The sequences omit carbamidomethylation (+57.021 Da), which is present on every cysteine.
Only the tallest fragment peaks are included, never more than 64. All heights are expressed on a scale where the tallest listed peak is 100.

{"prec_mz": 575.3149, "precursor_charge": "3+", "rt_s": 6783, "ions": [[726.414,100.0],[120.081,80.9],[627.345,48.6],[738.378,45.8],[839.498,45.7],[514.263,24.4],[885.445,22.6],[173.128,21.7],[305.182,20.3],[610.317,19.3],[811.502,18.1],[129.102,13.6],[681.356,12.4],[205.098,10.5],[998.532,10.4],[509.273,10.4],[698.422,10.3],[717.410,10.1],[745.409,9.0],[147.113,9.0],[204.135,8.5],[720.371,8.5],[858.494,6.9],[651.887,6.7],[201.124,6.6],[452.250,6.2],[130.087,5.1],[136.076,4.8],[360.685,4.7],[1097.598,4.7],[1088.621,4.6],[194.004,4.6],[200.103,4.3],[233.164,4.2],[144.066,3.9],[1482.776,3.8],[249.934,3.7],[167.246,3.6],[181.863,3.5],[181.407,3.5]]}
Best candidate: (+42.01)-SRLDLVIFGATGFTGK
Assignment confidence: almost certain
Modifications: acetylation on the N-terminus; Elemental formula: C79H126N20O23; Share of listed intensity explained: 84%; Bonds covered: 12 of 15; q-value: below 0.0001; Source protein: Saccharopine dehydrogenase-like oxidoreductase (LOC113496382, A0A7E5VSQ4); Location: 2-17; Order not shown by the fragments: S1-D4
Ions assigned: 726.414 -> b6; 120.081 -> immonium F; 627.345 -> b5; 738.378 -> y8; 839.498 -> b7; 514.263 -> b4; 885.445 -> y9; 305.182 -> y3; 610.317 -> y6; 811.502 -> a7; 129.102 -> y1-H2O; 681.356 -> y7; 205.098 -> FG internal; 998.532 -> y10; 509.273 -> y5; 698.422 -> a6; 147.113 -> y1; 204.135 -> y2; 720.371 -> y8-H2O; 452.250 -> y4; 130.087 -> y1-NH3; 360.685 -> y8-H2O(2+); 1097.598 -> y11

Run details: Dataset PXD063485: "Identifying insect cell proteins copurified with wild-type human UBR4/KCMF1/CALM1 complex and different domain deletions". Sample species: Trichoplusia ni. Digest: trypsin. Note that the data were acquired on Orbitrap Exploris 480 with HCD fragmentation.